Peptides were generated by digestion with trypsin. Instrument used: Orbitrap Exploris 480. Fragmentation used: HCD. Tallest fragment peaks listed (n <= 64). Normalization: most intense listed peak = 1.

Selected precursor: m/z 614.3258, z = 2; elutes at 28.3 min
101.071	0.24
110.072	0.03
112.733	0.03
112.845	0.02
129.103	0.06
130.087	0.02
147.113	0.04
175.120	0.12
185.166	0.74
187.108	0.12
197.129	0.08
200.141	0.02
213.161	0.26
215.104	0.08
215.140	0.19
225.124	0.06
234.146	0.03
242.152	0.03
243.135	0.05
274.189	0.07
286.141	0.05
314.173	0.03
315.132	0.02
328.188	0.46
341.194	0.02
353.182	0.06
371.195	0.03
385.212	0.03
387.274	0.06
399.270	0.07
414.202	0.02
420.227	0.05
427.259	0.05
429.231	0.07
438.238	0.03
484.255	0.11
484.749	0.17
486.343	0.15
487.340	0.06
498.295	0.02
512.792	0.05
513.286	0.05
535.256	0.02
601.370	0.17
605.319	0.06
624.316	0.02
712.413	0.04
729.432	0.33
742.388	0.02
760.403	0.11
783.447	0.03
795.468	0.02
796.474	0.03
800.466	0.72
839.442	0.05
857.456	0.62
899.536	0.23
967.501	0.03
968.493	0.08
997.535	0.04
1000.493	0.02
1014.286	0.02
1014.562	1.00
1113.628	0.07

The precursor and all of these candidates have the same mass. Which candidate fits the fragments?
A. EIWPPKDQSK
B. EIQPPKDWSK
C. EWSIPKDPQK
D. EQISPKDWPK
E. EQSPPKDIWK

EIQPPKDWSK, labeled B. Matching b and y ions: 4 for A, 9 for B, 3 for C, 4 for D and 1 for E.

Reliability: 99%
Explained peaks: 147.11 [y1+]; 234.15 [y2+]; 420.23 [y3+]; 535.26 [y4+]; 760.40 [y6+]; 857.46 [y7+]; 429.23 [y7++]; 243.14 [b2+]; 371.20 [b3+]; 129.10 [y1-H2O+]; 130.09 [y1-NH3+]; 742.39 [y6-H2O+]; 839.44 [y7-H2O+]; 967.50 [y8-H2O+]; 968.49 [y8-NH3+]; 484.26 [y8-H2O++]; 484.75 [y8-NH3++]; 225.12 [b2-H2O+]; 353.18 [b3-H2O+]; 215.14 [a2+]; 605.32 [precursor-H2O++]; 438.24 [internal-PPKD]; 624.32 [internal-PPKDW]; 101.07 [imm Q]